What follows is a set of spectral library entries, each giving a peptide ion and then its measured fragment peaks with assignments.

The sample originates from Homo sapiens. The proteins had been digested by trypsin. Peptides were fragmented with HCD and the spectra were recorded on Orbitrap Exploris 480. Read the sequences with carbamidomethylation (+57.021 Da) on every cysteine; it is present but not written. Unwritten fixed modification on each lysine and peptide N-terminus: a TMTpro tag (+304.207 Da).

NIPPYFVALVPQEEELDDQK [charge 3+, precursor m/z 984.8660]
110.071 | 15
115.086 | 9
120.081 | 100 Imm-F
136.076 | 24 Imm-Y
138.055 | 41
155.082 | 8
159.092 | 28
168.065 | 11
169.133 | 7
175.119 | 19
183.149 | 7
185.092 | 8
197.128 | 7
201.123 | 7
204.086 | 18
226.118 | 16
230.170 | 31
232.177 | 9
233.180 | 15
247.144 | 7
284.124 | 16
305.214 | 32 whole tag
315.201 | 18
323.225 | 30
363.727 | 23
388.287 | 15
404.282 | 17
418.297 | 10
419.257 | 11 b1
431.261 | 14
445.258 | 34
451.319 | 97 y1
475.320 | 10
505.245 | 8 int PPYF
518.792 | 51
532.341 | 54 b2
538.351 | 18
552.366 | 10
562.350 | 17 y2-NH3
564.403 | 14
568.326 | 28
579.377 | 15 y2
667.395 | 16
675.352 | 8 int PPYFVA
694.405 | 15 y3
723.432 | 18
744.457 | 11
762.469 | 16
766.463 | 9
809.431 | 18 y4
837.515 | 15
857.538 | 8
875.554 | 8
889.509 | 56 b5
922.514 | 12 y5
1036.580 | 32 b6
1051.557 | 8 y6
1053.567 | 9
1089.449 | 14
1180.603 | 7 y7
1206.684 | 11 b8
1372.570 | 9
1485.646 | 10
1534.757 | 30 y10
Confidence: confident, 99%